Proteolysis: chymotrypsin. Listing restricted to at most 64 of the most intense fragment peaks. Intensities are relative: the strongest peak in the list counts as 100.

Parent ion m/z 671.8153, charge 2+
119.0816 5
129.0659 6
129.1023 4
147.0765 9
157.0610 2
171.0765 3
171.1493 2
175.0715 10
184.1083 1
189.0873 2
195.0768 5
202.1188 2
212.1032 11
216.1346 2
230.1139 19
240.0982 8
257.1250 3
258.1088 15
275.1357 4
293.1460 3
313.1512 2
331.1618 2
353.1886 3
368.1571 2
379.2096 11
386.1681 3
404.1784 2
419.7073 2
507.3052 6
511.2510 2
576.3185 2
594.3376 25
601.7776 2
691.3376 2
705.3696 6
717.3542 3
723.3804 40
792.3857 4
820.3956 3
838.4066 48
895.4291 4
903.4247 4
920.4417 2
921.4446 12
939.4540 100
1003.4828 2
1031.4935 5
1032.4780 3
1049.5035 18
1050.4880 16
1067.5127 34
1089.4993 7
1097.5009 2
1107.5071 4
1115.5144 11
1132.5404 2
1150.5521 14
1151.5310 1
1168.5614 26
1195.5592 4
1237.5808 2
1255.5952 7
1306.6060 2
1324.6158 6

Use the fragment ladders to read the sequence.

The precursor ion at m/z 671.8153 carries charge 2+, so its neutral mass is 1341.616 Da.

y ladder as read from the C-terminus, with water plus a proton (19.018) as the base:
y? 379.2096: +360.1918 = a gap that this step does not resolve
y? 507.3052: +128.0956 = K
y? 594.3376: +87.0324 = S
y? 723.3804: +129.0428 = E
y? 838.4066: +115.0262 = D
y? 939.4540: +101.0474 = T
y? 1067.5127: +128.0587 = Q
y? 1168.5614: +101.0487 = T
y? 1255.5952: +87.0338 = S
Going from the last y ion to the whole peptide (MH+): 87.03 = S

b ladder as read from the N-terminus, with a proton (1.007) as the base:
b2 175.0715: +174.0642 = possibly S + S
b4 404.1784: +229.1069 = a mass that would fit Q + T

So far the sequence reads SSTQTDESK[360.1918], with masses in place of the unread parts.

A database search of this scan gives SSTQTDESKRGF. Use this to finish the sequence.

- RGF: calculated 360.191, observed 360.1918
Whole peptide: calculated 1341.616 Da, measured 1341.616.

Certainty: 99%
Fragment matches: y8+ 939.4540; y7+ 838.4066; y6+ 723.3804; y9+ 1067.5127; y10+ 1168.5614; y5+ 594.3376; int. TQ 230.1139; y9-H2O+ 1049.5035; y9-NH3+ 1050.4880; b3-H2O+ 258.1088; y10-H2O+ 1150.5521; y8-H2O+ 921.4446; int. TQ-H2O 212.1032; y3+ 379.2096; b2+ 175.0715; a2+ 147.0765; y11+ 1255.5952; y4+ 507.3052; y6-H2O+ 705.3696; y7-H2O+ 820.3956; int. ST-H2O 171.0765; y6-H2O++ 353.1886; b4-H2O+ 386.1681; int. ST 189.0873; int. TQ-CO 202.1188; y7++ 419.7073; int. TQT 331.1618; y11-H2O+ 1237.5808; b2-H2O+ 157.0610; int. SK 216.1346; int. TQT-H2O 313.1512; b4+ 404.1784; y10-NH3+ 1151.5310